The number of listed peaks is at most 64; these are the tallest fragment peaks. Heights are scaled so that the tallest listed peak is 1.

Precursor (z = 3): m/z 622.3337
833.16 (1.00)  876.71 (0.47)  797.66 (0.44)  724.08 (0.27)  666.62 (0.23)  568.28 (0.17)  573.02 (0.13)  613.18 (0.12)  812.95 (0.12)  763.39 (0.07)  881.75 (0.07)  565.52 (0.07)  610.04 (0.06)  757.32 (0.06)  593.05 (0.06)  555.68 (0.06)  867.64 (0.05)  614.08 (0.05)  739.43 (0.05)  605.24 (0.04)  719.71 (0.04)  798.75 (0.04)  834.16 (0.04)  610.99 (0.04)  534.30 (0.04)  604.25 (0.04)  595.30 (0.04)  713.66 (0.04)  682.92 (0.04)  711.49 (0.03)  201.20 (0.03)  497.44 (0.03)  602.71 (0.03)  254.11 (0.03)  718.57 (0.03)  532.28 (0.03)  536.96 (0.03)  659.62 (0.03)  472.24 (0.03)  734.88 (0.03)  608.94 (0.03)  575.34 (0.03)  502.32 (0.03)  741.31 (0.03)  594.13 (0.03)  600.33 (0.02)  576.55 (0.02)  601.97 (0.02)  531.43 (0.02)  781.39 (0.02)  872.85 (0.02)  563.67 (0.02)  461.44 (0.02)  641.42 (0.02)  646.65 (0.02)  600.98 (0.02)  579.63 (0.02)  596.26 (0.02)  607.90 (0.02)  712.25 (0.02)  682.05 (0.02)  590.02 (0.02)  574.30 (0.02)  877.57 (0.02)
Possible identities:
* ISAFDIRPGNILEYEK	0.99
Modified residues: none
Chemical formula: C85H133N21O26
Organism: Acidithiobacillus caldus
Residues the ladder does not order: I6-L12, E13-K16
Annotated peaks:
833.16 (1.00)(y14++)  876.71 (0.47)(y15++)  797.66 (0.44)(y13++)  724.08 (0.27)(y12++)  666.62 (0.23)(y11++)  568.28 (0.17)(y4)  573.02 (0.13)(?)  613.18 (0.12)(?)  812.95 (0.12)(?)  763.39 (0.07)(?)  881.75 (0.07)(?)  565.52 (0.07)(?)  610.04 (0.06)(?)  757.32 (0.06)(?)  593.05 (0.06)(?)  555.68 (0.06)(?)  867.64 (0.05)(?)  614.08 (0.05)(?)  739.43 (0.05)(?)  605.24 (0.04)(?)  719.71 (0.04)(?)  798.75 (0.04)(?)  834.16 (0.04)(?)  610.99 (0.04)(?)  534.30 (0.04)(b5)  604.25 (0.04)(?)  595.30 (0.04)(?)  713.66 (0.04)(?)  682.92 (0.04)(?)  711.49 (0.03)(?)  201.20 (0.03)(b2)  497.44 (0.03)(?)  602.71 (0.03)(?)  254.11 (0.03)(?)  718.57 (0.03)(?)  532.28 (0.03)(?)  536.96 (0.03)(?)  659.62 (0.03)(?)  472.24 (0.03)(?)  734.88 (0.03)(?)  608.94 (0.03)(?)  575.34 (0.03)(?)  502.32 (0.03)(?)  741.31 (0.03)(?)  594.13 (0.03)(?)  600.33 (0.02)(?)  576.55 (0.02)(?)  601.97 (0.02)(?)  531.43 (0.02)(?)  781.39 (0.02)(?)  872.85 (0.02)(?)  563.67 (0.02)(?)  461.44 (0.02)(?)  641.42 (0.02)(?)  646.65 (0.02)(?)  600.98 (0.02)(?)  579.63 (0.02)(?)  596.26 (0.02)(?)  607.90 (0.02)(?)  712.25 (0.02)(?)  682.05 (0.02)(?)  590.02 (0.02)(?)  574.30 (0.02)(?)  877.57 (0.02)(?)

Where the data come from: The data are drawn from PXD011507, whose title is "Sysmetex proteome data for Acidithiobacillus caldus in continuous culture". Sample origin: Acidithiobacillus caldus. The sample: strain: DSM 8584; genome: GCF_000175575.2; setting: axenic continuous culture, 38 °C; medium: Mackintosh basal salt medium with 5 mM potassium tetrathionate, pH 2.0. Digestion: trypsin. Data were collected with CID fragmentation on LTQ Orbitrap Elite. Fragment tolerance: 0.5 m/z.